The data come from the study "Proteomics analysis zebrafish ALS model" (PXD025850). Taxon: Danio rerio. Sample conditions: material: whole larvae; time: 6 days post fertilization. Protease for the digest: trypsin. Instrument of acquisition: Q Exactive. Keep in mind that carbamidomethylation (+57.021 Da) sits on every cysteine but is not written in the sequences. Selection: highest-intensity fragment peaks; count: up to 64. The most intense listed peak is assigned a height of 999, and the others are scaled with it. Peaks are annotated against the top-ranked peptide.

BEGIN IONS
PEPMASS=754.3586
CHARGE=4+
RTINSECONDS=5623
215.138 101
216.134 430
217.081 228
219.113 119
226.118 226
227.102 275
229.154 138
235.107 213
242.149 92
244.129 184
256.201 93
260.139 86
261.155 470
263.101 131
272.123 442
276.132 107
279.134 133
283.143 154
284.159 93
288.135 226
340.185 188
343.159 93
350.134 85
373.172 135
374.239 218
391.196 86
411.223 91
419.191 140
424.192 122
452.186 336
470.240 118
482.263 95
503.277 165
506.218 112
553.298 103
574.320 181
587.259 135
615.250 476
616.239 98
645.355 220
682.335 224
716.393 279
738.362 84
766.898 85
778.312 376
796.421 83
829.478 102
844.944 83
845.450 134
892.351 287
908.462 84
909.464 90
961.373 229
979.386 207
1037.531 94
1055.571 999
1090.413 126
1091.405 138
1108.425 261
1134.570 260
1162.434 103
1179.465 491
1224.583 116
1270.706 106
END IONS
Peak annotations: 261.155: y2 +NK, 374.239: y3 +I, 503.277: y4 +E, 574.320: y5 +A, 645.355: y6 +A, 716.393: y7 +A, 829.478: y8 +I, 1055.571: y10 +PE, 1270.706: y12 +SK, 766.898: y14^2+ +DF, 844.944: y16^2+ +GV, 452.186: b4, 615.250: b5 +Y, 778.312: b6 +Y, 892.351: b7 +N, 979.386: b8 +S, 1108.425: b9 +E, 1179.465: b10 +A, 244.129: y2-17, 909.464: y17-18^2+, 961.373: b8-18, 1090.413: b9-18, 1091.405: b9-17, 1162.434: b10-17, 424.192: a4, 587.259: a5, 216.134: int. SK, 217.081: int. SE, 219.113: int. AF, 227.102: int. PE, 235.107: int. FS, 263.101: int. DF, 272.123: int. GVD, 276.132: int. AFG, 340.185: int. PEI, 343.159: int. AAAE, 350.134: int. DFS, 411.223: int. PEIA, 419.191: int. FGVD, 482.263: int. PEIAA, 553.298: int. PEIAAA, 845.450: y16^2+ isotope
Candidates:
  DAQHYYNSEAFGVDFSKPEIAAAEINK [firm]
Elemental formula: C135H196N34O45
Calculated mass: 3013.4094 Da
Error: -1.4 ppm
Explained intensity: 77%
Bond coverage: 18 of 26
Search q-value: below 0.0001
Measured neutral mass: 3013.405 Da